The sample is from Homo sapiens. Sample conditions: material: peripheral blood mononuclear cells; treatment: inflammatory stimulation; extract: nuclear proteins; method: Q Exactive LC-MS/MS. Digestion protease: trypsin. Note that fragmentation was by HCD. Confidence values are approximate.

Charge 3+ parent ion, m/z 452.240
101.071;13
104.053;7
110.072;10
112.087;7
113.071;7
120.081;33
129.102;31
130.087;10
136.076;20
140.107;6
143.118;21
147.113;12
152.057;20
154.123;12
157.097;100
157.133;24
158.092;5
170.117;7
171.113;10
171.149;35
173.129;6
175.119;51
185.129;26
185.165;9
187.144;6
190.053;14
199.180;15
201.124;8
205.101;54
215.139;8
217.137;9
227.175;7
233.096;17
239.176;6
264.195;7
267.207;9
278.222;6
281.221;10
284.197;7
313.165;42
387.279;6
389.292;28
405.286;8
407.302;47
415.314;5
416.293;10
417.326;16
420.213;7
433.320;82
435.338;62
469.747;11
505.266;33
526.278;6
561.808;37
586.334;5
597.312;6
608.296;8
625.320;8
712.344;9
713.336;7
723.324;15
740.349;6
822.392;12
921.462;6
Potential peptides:
* TMLAVVDYMRR [good, 90%]
Mods: none
Elemental formula: C58H99N17O16S2
Theoretical neutral mass: 1353.6897 Da
Cleavages seen: 7 of 10
Taxon: Homo sapiens
Measured neutral mass: 1353.698 Da
Order not shown by the fragments: T1-M2, Y8-R10
What each peak is: 104.053 (Imm-M); 112.087 (Imm-R-17); 136.076 (Imm-Y); 158.092 (y1-17); 175.119 (y1); 205.101 (a2); 233.096 (b2); 284.197 (int(LAV)); 313.165 (y4^2); 420.213 (y6^2); 469.747 (y7^2); 505.266 (y8^2); 561.808 (y9^2); 608.296 (y4-17); 625.320 (y4); 723.324 (y5-17); 740.349 (y5); 822.392 (y6-17); 921.462 (y7-17)